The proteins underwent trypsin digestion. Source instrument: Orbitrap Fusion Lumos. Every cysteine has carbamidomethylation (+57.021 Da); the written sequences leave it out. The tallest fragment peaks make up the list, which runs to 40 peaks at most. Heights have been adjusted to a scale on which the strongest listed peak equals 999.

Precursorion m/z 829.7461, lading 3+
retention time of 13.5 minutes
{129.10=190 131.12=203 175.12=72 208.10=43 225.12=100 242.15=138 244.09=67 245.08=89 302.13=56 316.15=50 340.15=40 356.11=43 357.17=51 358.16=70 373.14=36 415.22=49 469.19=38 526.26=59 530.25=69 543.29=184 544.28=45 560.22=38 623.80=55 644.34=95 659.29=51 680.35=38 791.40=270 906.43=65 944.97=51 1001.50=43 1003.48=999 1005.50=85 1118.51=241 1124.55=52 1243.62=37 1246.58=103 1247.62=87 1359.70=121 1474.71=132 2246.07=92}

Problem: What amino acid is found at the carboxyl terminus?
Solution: R = arginine.

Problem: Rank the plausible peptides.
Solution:
1) LQDELSDVIDIKDPDFTPAAER: 0.99

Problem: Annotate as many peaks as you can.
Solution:
175.12  y1
225.12  b2-NH3
242.15  b2
244.09  internal-QD
245.08  internal-DE
302.13  internal-SDV
316.15  internal-LSD
340.15  b3-NH3
357.17  b3
358.16  internal-DEL
373.14  internal-QDE
415.22  internal-LSDV
469.19  b4-NH3
526.26  y5-NH3
543.29  y5
623.80  y11 2+
644.34  y6
680.35  y12 2+
791.40  y7
906.43  y8
944.97  y17 2+
1001.50  y18 2+
1003.48  y9
1118.51  y10
1359.70  y12
1474.71  y13
2246.07  y20

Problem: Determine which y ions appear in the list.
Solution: y1, y5, y6, y7, y8, y9, y10, y11, y12, y13, y17, y18 and y20.